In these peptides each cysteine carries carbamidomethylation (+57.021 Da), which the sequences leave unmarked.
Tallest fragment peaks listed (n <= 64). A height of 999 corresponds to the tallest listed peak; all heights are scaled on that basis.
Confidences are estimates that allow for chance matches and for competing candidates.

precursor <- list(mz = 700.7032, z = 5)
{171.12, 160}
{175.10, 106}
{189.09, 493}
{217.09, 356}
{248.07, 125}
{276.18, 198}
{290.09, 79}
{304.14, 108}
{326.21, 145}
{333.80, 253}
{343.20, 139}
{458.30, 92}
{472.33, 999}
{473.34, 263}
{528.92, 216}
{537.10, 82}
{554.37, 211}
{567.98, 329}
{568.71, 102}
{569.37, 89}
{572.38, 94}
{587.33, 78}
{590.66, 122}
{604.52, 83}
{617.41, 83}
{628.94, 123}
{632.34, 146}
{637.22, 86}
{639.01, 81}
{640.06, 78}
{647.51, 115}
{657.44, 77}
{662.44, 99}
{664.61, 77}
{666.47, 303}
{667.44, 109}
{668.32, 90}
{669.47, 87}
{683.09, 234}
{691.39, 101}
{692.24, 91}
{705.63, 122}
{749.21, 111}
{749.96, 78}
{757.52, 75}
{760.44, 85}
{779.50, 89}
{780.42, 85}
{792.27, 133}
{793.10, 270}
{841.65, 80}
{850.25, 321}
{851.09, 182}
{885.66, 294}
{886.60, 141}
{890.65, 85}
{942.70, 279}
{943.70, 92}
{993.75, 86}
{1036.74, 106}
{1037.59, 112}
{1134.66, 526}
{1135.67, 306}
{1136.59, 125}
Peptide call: SESCSEDKCETDSTNADSSFKPEELPHKER (confident, 99%)
PTMs: only the fixed ones
Molecular formula: C140H219N41O60S2
Theoretical neutral mass: 3498.4787 Da
Precursor error: +0.3 ppm
Intensity explained: 45%
Cleavages seen: 13 of 29
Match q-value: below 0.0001
Source protein: Biorientation of chromosomes in cell division protein 1-like 1 (Bod1l, E9Q6J5)
Organism: Mus musculus
What each peak is: 1134.66 -> y9; 189.09 -> a2; 217.09 -> b2; 567.98 -> y9(2+); 850.25 -> y14(2+); 1135.67 -> y9 M+1; 666.47 -> y5; 885.66 -> y15(2+); 942.70 -> y16(2+); 333.80 -> y5(2+); 276.18 -> a3 or b5(2+); 628.94 -> y16(3+); 705.63 -> y11(2+); 1037.59 -> y8; 667.44 -> y5 M+1; 304.14 -> y2 or b3; 1036.74 -> y18(2+); 175.10 -> y1; 569.37 -> y4; 779.50 -> y6; 657.44 -> b11(2+); 757.52 -> y20-H2O(3+)

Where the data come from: The sample was taken from Mus musculus. The peptides come from proteins digested with trypsin. Expect fragment mass errors of up to 0.5 m/z.